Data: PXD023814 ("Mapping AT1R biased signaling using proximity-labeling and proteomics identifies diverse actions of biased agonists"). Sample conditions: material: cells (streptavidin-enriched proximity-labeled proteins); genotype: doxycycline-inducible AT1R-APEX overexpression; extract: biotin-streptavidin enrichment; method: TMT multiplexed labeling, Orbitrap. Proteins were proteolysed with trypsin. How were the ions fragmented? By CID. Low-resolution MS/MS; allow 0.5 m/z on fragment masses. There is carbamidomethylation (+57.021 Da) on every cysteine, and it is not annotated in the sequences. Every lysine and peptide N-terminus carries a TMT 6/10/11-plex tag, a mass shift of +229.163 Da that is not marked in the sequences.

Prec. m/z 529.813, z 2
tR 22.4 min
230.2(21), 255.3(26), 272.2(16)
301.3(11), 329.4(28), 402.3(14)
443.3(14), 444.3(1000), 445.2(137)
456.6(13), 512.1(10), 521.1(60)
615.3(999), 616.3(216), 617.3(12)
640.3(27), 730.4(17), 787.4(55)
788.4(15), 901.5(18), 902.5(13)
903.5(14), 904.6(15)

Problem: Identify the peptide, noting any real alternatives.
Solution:
#1 VDPVFPR [0.98]

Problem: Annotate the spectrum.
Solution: 255.3 [y2-NH3], 272.2 [y2], 329.4 [b1], 444.3 [b2], 445.2 [b2 isotope], 521.1 [prec-H2O++], 615.3 [y5], 616.3 [y5 isotope], 640.3 [b4], 787.4 [b5], 788.4 [b5 isotope]

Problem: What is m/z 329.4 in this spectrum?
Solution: Ion: b1. m/z: 329.4. Corresponds to the first residue (V), charge 1+.

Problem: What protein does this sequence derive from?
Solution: G protein-regulated inducer of neurite outgrowth 1 (GPRIN1, Q7Z2K8), residues 249 to 255.

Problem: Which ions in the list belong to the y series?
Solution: y2 and y5.